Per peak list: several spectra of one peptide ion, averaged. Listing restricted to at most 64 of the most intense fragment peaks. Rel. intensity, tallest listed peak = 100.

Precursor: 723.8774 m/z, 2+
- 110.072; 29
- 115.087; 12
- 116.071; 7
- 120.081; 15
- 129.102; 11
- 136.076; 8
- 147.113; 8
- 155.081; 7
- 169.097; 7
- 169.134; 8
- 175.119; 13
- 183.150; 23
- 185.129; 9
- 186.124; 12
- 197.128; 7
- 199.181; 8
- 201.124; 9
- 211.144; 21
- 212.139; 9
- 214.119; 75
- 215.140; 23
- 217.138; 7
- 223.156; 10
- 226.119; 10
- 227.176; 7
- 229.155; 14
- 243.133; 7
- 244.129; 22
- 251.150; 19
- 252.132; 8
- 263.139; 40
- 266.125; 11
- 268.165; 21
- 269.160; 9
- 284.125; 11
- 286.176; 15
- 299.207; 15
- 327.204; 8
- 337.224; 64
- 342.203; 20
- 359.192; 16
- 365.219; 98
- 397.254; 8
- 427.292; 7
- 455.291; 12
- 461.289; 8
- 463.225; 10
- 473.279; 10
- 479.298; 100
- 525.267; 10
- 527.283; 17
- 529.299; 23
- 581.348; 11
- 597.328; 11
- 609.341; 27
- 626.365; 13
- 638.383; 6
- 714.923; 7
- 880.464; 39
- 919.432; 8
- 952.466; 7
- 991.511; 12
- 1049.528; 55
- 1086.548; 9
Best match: GGVI(diox)PGEYIPAVDK (90%)
Explained intensity: 17% | Order not shown by the fragments: G1-V3, G6-I9, P10-A11, V12-D13
Labelled peaks:
214.119	b3+
529.299	y5+
244.129	y2-H2O+
359.192	b4+
186.124	a3+
991.511	y9+
129.102	y1-H2O+
1086.548	b11+
136.076	immonium Y
147.113	y1+

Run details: Sample source (organism): Escherichia coli. Fragmentation method: HCD.